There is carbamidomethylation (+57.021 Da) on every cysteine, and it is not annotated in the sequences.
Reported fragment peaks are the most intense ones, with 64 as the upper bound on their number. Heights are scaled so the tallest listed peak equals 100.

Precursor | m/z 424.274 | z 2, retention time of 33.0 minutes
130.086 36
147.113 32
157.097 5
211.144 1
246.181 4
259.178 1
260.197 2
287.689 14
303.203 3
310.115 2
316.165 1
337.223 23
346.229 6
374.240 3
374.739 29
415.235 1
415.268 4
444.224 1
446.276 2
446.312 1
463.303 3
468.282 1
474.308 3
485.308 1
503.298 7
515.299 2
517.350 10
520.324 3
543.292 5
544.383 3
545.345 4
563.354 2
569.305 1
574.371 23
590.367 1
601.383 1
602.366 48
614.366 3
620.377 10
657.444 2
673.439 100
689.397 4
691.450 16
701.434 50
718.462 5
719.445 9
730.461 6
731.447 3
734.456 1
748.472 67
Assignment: VKINFVK (probable, 85%)
Mods: none; Elemental formula: C41H70N10O9; Calculated monoisotopic mass: 846.5327 Da; Explained intensity: 73%; Cleavages seen: 4 of 6; Neutral mass: 846.533 Da
Matched peaks: 673.439 is a6, 748.472 is y6, 701.434 is b6, 602.366 is b5, 130.086 is y1-NH3, 147.113 is y1, 374.739 is y6²⁺, 574.371 is a5, 620.377 is y5, 503.298 is int(KINF), 246.181 is y2, 415.268 is precursor-H2O²⁺, 731.447 is y6-NH3, 211.144 is b2-NH3

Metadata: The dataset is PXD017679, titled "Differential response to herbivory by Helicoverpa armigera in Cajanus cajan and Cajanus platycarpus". The sample comes from Cajanus cajan. The sample: material: leaf. Digestion of the proteins employed trypsin. Tandem mass spectra were obtained on Q Exactive HF.